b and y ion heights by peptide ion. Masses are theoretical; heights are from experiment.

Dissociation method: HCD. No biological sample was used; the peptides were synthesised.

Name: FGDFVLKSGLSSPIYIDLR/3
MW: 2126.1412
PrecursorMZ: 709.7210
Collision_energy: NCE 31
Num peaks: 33
175.119 7 y1
205.097 10 b2
288.203 38 y2
320.124 33 b3
340.192 2 y5 2+
403.230 15 y3
445.261 40 y7 2+
467.193 8 b4
488.777 5 y8 2+
516.314 28 y4
566.261 11 b5
617.346 2 y11 2+
668.351 2 b13 2+
679.377 100 y5
724.909 9 y13 2+
781.451 8 y14 2+
792.461 27 y6
807.440 2 b7
830.985 4 y15 2+
889.514 64 y7
894.472 4 b8
904.519 4 y16 2+
951.493 5 b9
962.033 3 y17 2+
976.546 12 y8
990.544 4 y18 2+
1063.578 13 y9
1064.578 14 b10
1151.609 3 b11
1233.684 4 y11
1238.642 7 b12
1320.716 8 y12
1448.811 2 y13

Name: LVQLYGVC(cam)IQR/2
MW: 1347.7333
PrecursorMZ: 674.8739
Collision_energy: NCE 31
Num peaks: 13
175.119 19 y1
213.160 9 b2
303.178 2 y2
341.218 23 b3
416.262 2 y3
448.226 2 y7 2+
454.302 4 b4
576.292 11 y4
675.361 100 y5
732.382 32 y6
895.445 36 y7
1008.530 19 y8
1136.588 11 y9

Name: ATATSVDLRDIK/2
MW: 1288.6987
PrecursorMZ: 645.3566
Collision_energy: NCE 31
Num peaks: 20
147.113 59 y1
173.092 50 b2
244.129 6 b3
260.197 100 y2
345.177 19 b4
375.224 7 y3
473.272 11 y8 2+
523.796 41 y9 2+
531.325 10 y4
559.314 65 y10 2+
609.838 41 y11 2+
644.409 61 y5
646.304 5 b7
759.436 52 y6
858.504 36 y7
945.536 76 y8
1030.516 82 b10
1046.584 57 y9
1117.621 46 y10
1143.600 16 b11

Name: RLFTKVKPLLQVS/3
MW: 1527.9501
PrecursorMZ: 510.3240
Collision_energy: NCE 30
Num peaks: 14
106.050 12 y1
205.118 17 y2
373.240 3 b6 2+
417.261 3 b3
437.287 6 b7 2+
442.284 15 y8 2+
518.309 5 b4
542.355 12 b9 2+
598.898 35 b10 2+
646.404 4 b5
662.927 100 b11 2+
712.461 12 b12 2+
745.472 4 b6
873.567 4 b7

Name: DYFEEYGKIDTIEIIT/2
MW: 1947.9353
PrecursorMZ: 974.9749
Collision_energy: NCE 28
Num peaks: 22
120.066 4 y1
233.150 72 y2
279.098 37 b2
346.234 9 y3
426.166 33 b3
475.276 11 y4
555.209 34 b4
630.775 11 b10 2+
681.298 85 b11 2+
684.251 43 b5
737.840 43 b12 2+
802.362 100 b13 2+
847.314 33 b6
858.904 10 b14 2+
904.336 14 b7
1032.431 11 b8
1102.635 9 y10
1145.515 34 b9
1260.542 26 b10
1361.590 50 b11
1474.674 10 b12
1603.716 23 b13

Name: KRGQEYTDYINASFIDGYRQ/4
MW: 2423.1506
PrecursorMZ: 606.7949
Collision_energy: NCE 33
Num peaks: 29
147.076 60 y1
303.178 9 y2
376.190 6 y6 2+
418.875 1 b10 3+
432.222 1 b7 2+
456.890 2 b11 3+
466.241 7 y3
470.283 1 b4
480.569 2 b12 3+
489.736 21 b8 2+
509.579 2 b13 3+
523.262 71 y4
571.267 47 b9 2+
599.326 3 b5
627.809 26 b10 2+
638.289 100 y5
642.323 2 y11 2+
684.831 24 b11 2+
720.349 16 b12 2+
751.373 39 y6
762.389 4 b6
763.865 14 b13 2+
837.400 7 b14 2+
863.437 2 b7
898.442 16 y7
978.464 6 b8
985.474 6 y8
1141.527 3 b9
1254.611 2 b10

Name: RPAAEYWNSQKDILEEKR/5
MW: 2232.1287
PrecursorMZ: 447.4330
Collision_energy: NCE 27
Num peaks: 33
152.111 2 y2 2+
175.119 11 y1
198.621 1 b4 2+
216.632 4 y3 2+
254.161 49 b2
263.143 7 b5 2+
281.153 3 y4 2+
303.214 15 y2
325.198 100 b3
337.695 14 y5 2+
344.201 1 y8 3+
344.674 2 b6 2+
394.237 16 y6 2+
396.235 96 b4
415.898 7 y10 3+
432.257 13 y3
451.751 4 y7 2+
453.912 27 y11 3+
515.939 51 y12 3+
525.278 57 b5
561.299 28 y4
570.293 40 y13 3+
579.828 4 y9 2+
613.307 4 y14 3+
623.344 19 y10 2+
674.383 16 y5
680.365 40 y11 2+
688.341 5 b6
773.405 15 y12 2+
787.467 4 y6
854.936 2 y13 2+
902.494 5 y7
1030.589 2 y8

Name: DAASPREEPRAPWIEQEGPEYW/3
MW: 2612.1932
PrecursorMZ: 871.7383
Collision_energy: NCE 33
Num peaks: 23
187.071 11 b2
205.097 94 y1
258.108 13 b3
345.140 2 b4
368.160 74 y2
555.270 8 b10 2+
590.789 3 b11 2+
594.256 10 y4
598.294 2 b6
639.315 2 b12 2+
651.277 6 y5
727.337 4 b7
732.355 17 b13 2+
788.897 27 b14 2+
853.418 42 b15 2+
856.380 24 b8
917.448 22 b16 2+
981.969 44 b17 2+
1010.480 57 b18 2+
1059.006 6 b19 2+
1109.533 41 b10
1123.527 100 b20 2+
1205.059 16 b21 2+

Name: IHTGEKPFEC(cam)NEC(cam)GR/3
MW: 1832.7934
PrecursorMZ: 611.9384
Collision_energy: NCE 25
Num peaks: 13
251.150 58 b2
352.198 8 b3
392.171 3 y3
521.214 2 y4
584.729 8 y9 2+
635.257 3 y5
648.777 7 y10 2+
741.809 18 y12 2+
792.333 100 y13 2+
795.287 5 y6
860.862 2 y14 2+
924.330 3 y7
1168.451 10 y9

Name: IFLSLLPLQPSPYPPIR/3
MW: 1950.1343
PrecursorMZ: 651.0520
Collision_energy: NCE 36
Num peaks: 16
175.119 12 y1
241.658 7 y4 2+
261.160 24 b2
371.716 8 y6 2+
374.244 7 b3
385.256 3 y3
461.276 10 b4
482.309 45 y4
574.360 17 b5
645.372 8 y5
687.444 10 b6
742.425 60 y6
829.457 12 y7
926.509 100 y8
1054.568 5 y9
1264.705 9 y11

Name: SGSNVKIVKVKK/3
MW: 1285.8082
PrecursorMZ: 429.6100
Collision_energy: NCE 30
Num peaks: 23
145.061 42 b2
147.113 21 y1
232.093 5 b3
275.208 15 y2
301.223 5 y5 2+
346.136 5 b4
357.765 3 y6 2+
374.276 15 y3
421.813 7 y7 2+
445.204 9 b5
471.347 11 y8 2+
502.371 21 y4
528.369 24 y9 2+
570.859 8 b11 2+
571.885 71 y10 2+
573.299 5 b6
600.395 100 y11 2+
686.383 14 b7
714.524 20 y6
785.452 5 b8
842.619 15 y7
941.687 3 y8
1012.615 4 b10

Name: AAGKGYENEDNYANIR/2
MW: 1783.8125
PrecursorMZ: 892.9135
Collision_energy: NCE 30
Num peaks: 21
143.081 6 b2
175.119 31 y1
288.203 12 y2
328.198 19 b4
385.219 25 b5
402.246 19 y3
473.283 19 y4
548.283 25 b6
636.346 12 y5
677.325 12 b7
750.389 50 y6
793.366 31 y13 2+
821.876 69 y14 2+
857.395 19 y15 2+
865.416 44 y7
994.459 25 y8
1035.438 6 b10
1108.502 56 y9
1237.544 50 y10
1400.608 31 y11
1457.629 100 y12

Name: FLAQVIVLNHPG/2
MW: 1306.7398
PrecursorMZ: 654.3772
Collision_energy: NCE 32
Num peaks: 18
173.092 24 y2
261.160 100 b2
310.151 33 y3
332.197 29 b3
424.194 26 y4
424.753 2 y8 2+
460.255 25 b4
488.782 2 y9 2+
537.278 48 y5
559.324 21 b5
636.346 64 y6
672.408 6 b6
749.430 100 y7
771.476 3 b7
848.499 64 y8
976.557 21 y9
1047.595 52 y10
1160.679 2 y11